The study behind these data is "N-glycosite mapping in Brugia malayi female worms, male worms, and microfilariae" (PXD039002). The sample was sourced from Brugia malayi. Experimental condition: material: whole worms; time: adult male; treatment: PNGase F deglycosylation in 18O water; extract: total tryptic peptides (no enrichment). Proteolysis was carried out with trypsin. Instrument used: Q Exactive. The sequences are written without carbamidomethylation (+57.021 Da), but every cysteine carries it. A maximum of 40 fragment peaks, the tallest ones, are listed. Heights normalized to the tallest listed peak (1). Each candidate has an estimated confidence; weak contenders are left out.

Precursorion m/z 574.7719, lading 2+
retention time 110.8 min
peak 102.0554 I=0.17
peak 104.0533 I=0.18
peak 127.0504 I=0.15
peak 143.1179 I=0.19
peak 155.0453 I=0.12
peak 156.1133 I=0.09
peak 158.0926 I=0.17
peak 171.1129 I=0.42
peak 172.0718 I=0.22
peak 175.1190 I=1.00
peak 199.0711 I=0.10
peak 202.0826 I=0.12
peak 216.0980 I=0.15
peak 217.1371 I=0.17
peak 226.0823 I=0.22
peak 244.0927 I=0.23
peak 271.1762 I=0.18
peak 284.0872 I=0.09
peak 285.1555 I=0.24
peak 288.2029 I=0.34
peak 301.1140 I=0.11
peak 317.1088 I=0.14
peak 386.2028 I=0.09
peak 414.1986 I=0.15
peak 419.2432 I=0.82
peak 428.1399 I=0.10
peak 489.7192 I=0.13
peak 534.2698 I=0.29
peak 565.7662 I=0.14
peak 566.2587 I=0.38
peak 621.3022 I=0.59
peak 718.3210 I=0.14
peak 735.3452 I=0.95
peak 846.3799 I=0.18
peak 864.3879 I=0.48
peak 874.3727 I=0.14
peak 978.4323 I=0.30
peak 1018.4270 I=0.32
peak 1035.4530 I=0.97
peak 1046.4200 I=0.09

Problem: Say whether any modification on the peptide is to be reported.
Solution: None.

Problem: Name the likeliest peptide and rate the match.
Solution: LGNENSDMIR (99%)

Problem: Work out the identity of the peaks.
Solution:
- y1 +R, 175.12
- y2 +I, 288.20
- y3 +M, 419.24
- y4 +D, 534.27
- y5 +S, 621.30
- y6 +N, 735.35
- y7 +E, 864.39
- y8 +N, 978.43
- y8^2, 489.72
- y9 +G, 1035.45
- b2 +LG, 171.11
- b3 +N, 285.16
- b4 +E, 414.20
- y1-NH3, 158.09
- y2-NH3, 271.18
- y6-NH3, 718.32
- y7-H2O, 846.38
- y9-NH3, 1018.43
- a2, 143.12
- a4, 386.20
- parent-H2O^2, 565.77
- parent-NH3^2, 566.26
- GN internal, 172.07
- NS internal, 202.08
- NE-CO internal, 216.10
- NE-H2O internal, 226.08
- NE internal, 244.09
- GNE internal, 301.11
- NSD internal, 317.11
- imm E, 102.06
- imm M, 104.05

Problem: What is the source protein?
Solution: Bm3307 (bma-unc-54.1, A0A0H5S2M8), residues 1273 to 1282 (shared; other genes: 1).

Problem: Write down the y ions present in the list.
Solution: y1, y2, y3, y4, y5, y6, y7, y8 and y9.

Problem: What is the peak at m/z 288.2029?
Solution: The identity of the m/z 288.2029 peak is y2: the last 2 residues (IR), charge 1+.